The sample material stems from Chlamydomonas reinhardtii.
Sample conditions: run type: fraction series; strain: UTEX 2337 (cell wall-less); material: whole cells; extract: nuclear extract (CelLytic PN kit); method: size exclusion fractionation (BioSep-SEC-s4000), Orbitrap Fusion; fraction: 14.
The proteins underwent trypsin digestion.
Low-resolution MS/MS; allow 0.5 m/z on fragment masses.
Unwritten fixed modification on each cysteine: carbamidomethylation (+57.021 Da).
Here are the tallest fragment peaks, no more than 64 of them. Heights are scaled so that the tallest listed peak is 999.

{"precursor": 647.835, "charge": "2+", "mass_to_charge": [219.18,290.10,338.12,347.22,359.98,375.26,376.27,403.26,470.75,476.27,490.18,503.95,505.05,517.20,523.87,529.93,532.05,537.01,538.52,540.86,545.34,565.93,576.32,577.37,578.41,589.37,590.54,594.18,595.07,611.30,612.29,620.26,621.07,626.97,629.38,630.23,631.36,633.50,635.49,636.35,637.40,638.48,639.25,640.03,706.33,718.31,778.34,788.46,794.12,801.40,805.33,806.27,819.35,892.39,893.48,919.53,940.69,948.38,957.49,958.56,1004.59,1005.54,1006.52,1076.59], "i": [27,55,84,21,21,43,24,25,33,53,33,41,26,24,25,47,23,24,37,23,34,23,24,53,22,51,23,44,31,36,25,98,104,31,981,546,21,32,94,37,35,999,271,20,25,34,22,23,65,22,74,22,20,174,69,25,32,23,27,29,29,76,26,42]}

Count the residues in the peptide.
The peptide is 12 residues long.

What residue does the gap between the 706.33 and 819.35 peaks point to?
The residue mass of leucine or isoleucine (L/I) is 113.08, which matches the gap of 113.02.

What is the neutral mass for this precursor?
First m/z − 1.00728, then × 2: 1293.655 Da.

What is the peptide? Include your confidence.
FAALSSELEATR (prob. 0.99)

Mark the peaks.
  219.18 b(2)
  290.10 b(3)
  347.22 y(3)
  375.26 a(4)
  403.26 b(4)
  476.27 y(4)
  577.37 b(6)
  578.41 b(6) iso1
  589.37 y(5)
  590.54 y(5) iso1
  638.48 prec-H2O++
  706.33 b(7)
  718.31 y(6)
  788.46 y(7)-NH3
  801.40 b(8)-H2O
  805.33 y(7)
  806.27 y(7) iso1
  819.35 b(8)
  892.39 y(8)
  893.48 y(8) iso1
  1005.54 y(9)
  1006.52 y(9) iso1
  1076.59 y(10)

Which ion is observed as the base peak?
mz=638.48; ion=prec-H2O++; description=the whole peptide after loss of water

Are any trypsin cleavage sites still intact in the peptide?
No.

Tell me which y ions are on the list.
y3, y4, y5, y6, y7, y8, y9 and y10.